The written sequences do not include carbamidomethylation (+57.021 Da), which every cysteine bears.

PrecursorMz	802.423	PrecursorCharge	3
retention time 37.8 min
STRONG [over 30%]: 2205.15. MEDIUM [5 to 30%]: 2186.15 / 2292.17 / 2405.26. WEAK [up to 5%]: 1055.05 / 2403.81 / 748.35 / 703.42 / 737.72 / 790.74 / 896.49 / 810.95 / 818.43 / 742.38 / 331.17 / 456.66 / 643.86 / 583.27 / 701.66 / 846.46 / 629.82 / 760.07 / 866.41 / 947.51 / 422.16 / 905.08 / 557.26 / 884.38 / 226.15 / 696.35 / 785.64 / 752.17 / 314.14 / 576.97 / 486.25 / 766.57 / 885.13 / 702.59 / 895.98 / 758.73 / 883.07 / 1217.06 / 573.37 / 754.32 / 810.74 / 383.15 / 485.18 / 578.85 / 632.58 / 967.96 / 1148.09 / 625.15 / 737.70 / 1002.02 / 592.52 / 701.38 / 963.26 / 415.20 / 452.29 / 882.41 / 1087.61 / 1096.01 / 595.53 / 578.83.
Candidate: ISPSETVAYTAEPKIDGLSASLR (prob. 0.90)
Elemental formula: C105H173N27O37 | Calculated mass: 2404.2486 Da | Share of listed intensity explained: 52% | Cleavages seen: 7 of 22 | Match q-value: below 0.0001 | Protein match: DNA ligase (ligA, B8H5Y7) | Protein's organism: Caulobacter vibrioides | Observed mass: 2404.247 Da | Residues whose order the peaks leave open: P3-T6, A8-E12, P13-I15, G17-R23
Assignments: y7 = 703.42, y8 = 818.43, y11 2+ = 578.83, y16 2+ = 846.46, y17 2+ = 895.98, y21 = 2205.15, y22 = 2292.17, y19-H2O 2+ = 1002.02, b7-H2O = 696.35, precursor = 2405.26, internal-PSE = 314.14, y17 2+ isotope = 896.49

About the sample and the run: Biological source: Caulobacter vibrioides NA1000. Sample conditions: strain: NA1000; material: whole cells. Peptides were produced with trypsin as the protease. What were the spectra measured on? timsTOF Pro.